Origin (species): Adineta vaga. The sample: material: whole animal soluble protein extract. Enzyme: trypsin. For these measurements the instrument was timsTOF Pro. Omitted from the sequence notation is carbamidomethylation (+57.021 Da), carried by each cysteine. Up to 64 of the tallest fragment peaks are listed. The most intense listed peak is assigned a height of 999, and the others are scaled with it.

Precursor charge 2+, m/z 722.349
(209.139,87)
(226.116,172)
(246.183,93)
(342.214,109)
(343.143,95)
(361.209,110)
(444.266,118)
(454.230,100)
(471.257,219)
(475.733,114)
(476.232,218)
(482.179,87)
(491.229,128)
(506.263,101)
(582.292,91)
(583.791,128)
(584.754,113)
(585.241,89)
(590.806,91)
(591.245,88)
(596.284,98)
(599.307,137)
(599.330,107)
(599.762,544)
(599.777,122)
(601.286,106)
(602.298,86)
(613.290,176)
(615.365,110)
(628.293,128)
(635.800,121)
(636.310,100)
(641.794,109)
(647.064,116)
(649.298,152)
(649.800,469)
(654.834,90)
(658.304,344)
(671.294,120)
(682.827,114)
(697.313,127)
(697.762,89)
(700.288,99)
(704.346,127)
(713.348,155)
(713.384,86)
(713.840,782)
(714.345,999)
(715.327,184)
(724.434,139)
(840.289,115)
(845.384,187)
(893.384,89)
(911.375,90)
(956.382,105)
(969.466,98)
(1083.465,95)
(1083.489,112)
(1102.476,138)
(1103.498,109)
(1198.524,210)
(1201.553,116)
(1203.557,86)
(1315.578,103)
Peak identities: b2-NH3 (226.116) | y2 (246.183) | b3 (342.214) | y3 (361.209) | b4-NH3 (454.230) | b4 (471.257) | b8-H2O++ (475.733) | y4 (476.232) | b5-NH3 (582.292) | b10-NH3++ (591.245) | b5 (599.307) | b10++ (599.762) | y10++ (601.286) | y5 (613.290) | b11++ (649.298) | y11-NH3++ (649.800) | y11++ (658.304) | y6-NH3 (697.313) | precursor-H2O++ (713.348) | precursor-NH3++ (713.840) | y6 (714.345) | y7 (845.384) | b9 (1083.489) | y9 (1102.476) | b10 (1198.524) | y10 (1201.553) | y11 (1315.578)
Interpretation: KNVEQMTHDDVK
Confidence: 99%
Modifications: none | Calculated mass: 1442.6824 Da | Explained intensity: 61% | Measured neutral mass: 1442.683 Da | Cleavage: one end was not made by the enzyme